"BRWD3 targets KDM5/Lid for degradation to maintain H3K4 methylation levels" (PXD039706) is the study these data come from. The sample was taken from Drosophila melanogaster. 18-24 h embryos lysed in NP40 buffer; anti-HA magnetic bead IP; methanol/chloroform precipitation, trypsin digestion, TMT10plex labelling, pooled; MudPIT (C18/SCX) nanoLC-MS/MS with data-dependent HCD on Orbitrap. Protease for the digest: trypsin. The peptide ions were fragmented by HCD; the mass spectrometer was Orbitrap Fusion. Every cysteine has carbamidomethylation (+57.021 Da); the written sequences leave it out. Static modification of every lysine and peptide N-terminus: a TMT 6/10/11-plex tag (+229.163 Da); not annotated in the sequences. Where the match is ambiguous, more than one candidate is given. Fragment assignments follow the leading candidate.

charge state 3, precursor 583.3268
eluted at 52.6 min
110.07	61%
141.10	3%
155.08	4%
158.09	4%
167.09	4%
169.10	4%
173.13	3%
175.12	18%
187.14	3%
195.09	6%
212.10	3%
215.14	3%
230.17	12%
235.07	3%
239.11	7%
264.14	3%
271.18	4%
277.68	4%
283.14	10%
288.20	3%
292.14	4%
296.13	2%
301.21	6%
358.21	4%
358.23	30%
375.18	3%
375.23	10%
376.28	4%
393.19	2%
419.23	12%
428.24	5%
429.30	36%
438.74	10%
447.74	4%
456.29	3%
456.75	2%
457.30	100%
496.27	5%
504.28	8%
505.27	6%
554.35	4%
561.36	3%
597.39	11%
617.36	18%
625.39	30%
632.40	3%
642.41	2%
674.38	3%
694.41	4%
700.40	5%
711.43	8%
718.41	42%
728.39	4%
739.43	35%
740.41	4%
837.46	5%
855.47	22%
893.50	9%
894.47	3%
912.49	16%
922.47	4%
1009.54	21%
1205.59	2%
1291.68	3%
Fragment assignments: 110.07 [imm H], 141.10 [int. PA-CO], 155.08 [int. PG], 158.09 [y1-NH3], 167.09 [int. GH-CO], 169.10 [int. PA], 175.12 [y1], 187.14 [int. TI-CO], 195.09 [int. GH], 212.10 [int. NP], 215.14 [int. TI], 230.17 [intact tag], 239.11 [int. HT], 271.18 [y2-NH3], 283.14 [int. PAN], 288.20 [y2], 292.14 [int. PGH], 296.13 [int. GHT], 301.21 [b1], 358.21 [y3-NH3], 358.23 [b2], 375.23 [y3], 393.19 [int. PGHT], 419.23 [y7-H2O++], 428.24 [y7++], 429.30 [a3], 447.74 [y8-H2O++], 456.75 [y8++], 457.30 [b3], 496.27 [y9-H2O++], 504.28 [y4], 505.27 [y9++], 554.35 [b4], 597.39 [a5], 617.36 [y5], 625.39 [b5], 700.40 [y6-H2O], 711.43 [a6], 718.41 [y6], 739.43 [b6], 837.46 [y7-H2O], 855.47 [y7], 893.50 [b8], 894.47 [y8-H2O], 912.49 [y8], 1009.54 [y9], 1291.68 [y12]
Top hit: AGVPANPGHTIESLR (99%)
Modified residues: only the fixed ones; Elemental formula: C73[13C]4H127N22[15N]O23; Theoretical neutral mass: 1746.9580 Da; Mass error: +0.3 ppm; Bonds covered: 14 of 14; Observed mass: 1746.959 Da; Stretches of unproven order: none